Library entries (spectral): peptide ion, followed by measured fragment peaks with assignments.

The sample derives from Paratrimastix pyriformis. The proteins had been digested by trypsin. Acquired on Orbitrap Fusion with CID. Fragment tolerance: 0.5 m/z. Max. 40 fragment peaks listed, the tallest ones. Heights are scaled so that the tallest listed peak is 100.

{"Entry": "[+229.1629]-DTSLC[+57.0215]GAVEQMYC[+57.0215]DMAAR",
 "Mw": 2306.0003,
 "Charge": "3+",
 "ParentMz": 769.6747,
 "m_z": [1031.9, 711.8, 886.3, 1067.3, 517.4, 711.1, 646.1, 934.4, 723.2, 1033.5, 930.8, 887.4, 581.9, 467.7, 996.4, 437.4, 1034.5, 709.3, 1017.3, 873.4, 563.2, 246.1, 935.6, 710.0, 758.3, 865.7, 1018.3, 793.0, 317.3, 1145.5, 673.9, 1162.7, 724.3, 1274.5, 564.7, 966.6, 448.1, 432.3, 573.4, 644.6],
 "abundance": [100, 74, 54, 50, 44, 42, 42, 40, 38, 38, 37, 36, 36, 33, 31, 27, 25, 25, 24, 23, 23, 20, 20, 19, 17, 17, 16, 15, 14, 13, 13, 12, 12, 12, 12, 12, 11, 11, 11, 10],
 "assignment": ["b16^2", "", "y7", "b17^2", "b8^2", "b11^2", "b10^2", "b7", "y6", "b8", "b14^2", "y7+i", "b9^2", "b7^2", "b15^2", "", "b8+i", "", "y8", "", "y5", "y2", "b7+i", "", "", "", "y8+i", "b12^2", "y3 or a1", "y9", "", "", "y6+i", "y10", "y9-NH3^2 or y9-H2O^2", "", "y4", "b6^2", "y9^2", ""]}
Confidence in the match: 99%

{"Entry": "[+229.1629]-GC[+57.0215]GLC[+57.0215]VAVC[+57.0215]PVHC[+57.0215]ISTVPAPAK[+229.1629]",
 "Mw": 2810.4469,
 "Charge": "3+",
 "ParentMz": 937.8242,
 "m_z": [712.4, 1041.9, 1051.3, 713.6, 907.3, 992.7, 544.3, 983.3, 1028.6, 1050.4, 991.9, 850.9, 999.6, 1001.6, 1206.6, 1135.1, 1046.5, 850.3, 1000.6, 1402.8, 770.9, 861.6, 811.5, 1403.8, 1037.2, 836.7, 1047.7, 951.1, 1112.7, 1207.6, 912.6, 770.2, 545.3, 1036.5, 805.1, 1043.4, 1272.7, 926.1, 876.4, 1273.8],
 "abundance": [100, 94, 37, 28, 26, 26, 20, 18, 17, 15, 15, 11, 10, 10, 10, 8, 8, 8, 8, 8, 8, 8, 7, 7, 6, 6, 6, 6, 5, 5, 5, 5, 5, 5, 5, 5, 4, 4, 4, 4],
 "assignment": ["y5", "", "", "y5+i", "b14^2", "", "y3", "", "b8-H2O", "b17^2", "b16-H2O^2", "", "y8", "", "b9", "", "b8", "b13^2", "y8+i", "b11", "", "", "y6", "b11+i", "", "", "b8+i", "", "y9", "b9+i", "y7", "", "y3+i", "", "", "", "y10", "", "b6", "y10+i"]}
Confidence in the match: 99%